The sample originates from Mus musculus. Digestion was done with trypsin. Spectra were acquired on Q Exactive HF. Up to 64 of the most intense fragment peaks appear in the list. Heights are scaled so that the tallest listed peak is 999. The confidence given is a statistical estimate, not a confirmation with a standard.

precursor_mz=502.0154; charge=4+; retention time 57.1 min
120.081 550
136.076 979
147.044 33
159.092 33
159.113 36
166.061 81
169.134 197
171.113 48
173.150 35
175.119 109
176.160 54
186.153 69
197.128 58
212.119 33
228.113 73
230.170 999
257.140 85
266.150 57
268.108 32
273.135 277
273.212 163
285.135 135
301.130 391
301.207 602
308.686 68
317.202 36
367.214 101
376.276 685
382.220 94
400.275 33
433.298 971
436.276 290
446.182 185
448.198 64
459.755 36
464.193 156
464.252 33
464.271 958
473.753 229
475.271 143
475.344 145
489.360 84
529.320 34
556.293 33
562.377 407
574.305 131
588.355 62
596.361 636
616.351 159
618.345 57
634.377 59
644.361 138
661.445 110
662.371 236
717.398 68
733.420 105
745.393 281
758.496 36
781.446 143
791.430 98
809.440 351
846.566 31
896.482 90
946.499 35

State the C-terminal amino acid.
Lysine, i.e. K.

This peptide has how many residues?
It has 12 residues.

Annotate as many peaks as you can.
376.276 → y1 +K(+229.16)
433.298 → y2 +G
596.361 → y3 +Y
733.420 → y4 +H
367.214 → y4++
896.482 → y5 +Y
301.207 → b1 +(+229.16)-A
464.271 → b2 +Y
662.371 → b4 +PT
809.440 → b5 +F
946.499 → b6 +H
473.753 → b6++
644.361 → b4-H2O
791.430 → b5-H2O
273.212 → a1
436.276 → a2
634.377 → a4
781.446 → a5
257.140 → internal FH-CO
273.135 → internal HY-CO
285.135 → internal FH
301.130 → internal HY
448.198 → internal FHY
464.193 → internal HYY
120.081 → immonium F
136.076 → immonium Y
230.170 → intact tag

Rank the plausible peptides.
(+229.16)-AYPTFHYYHYGK(+229.16)
Probability correct: 0.99
Close rivals: n/a
Looks chimeric with: (+229.16)-SGEIEPVSVK(+229.16) [z=3] - y2 475.344, y3 562.377, b4 616.351, y4 661.445, b5 745.393, y5 758.496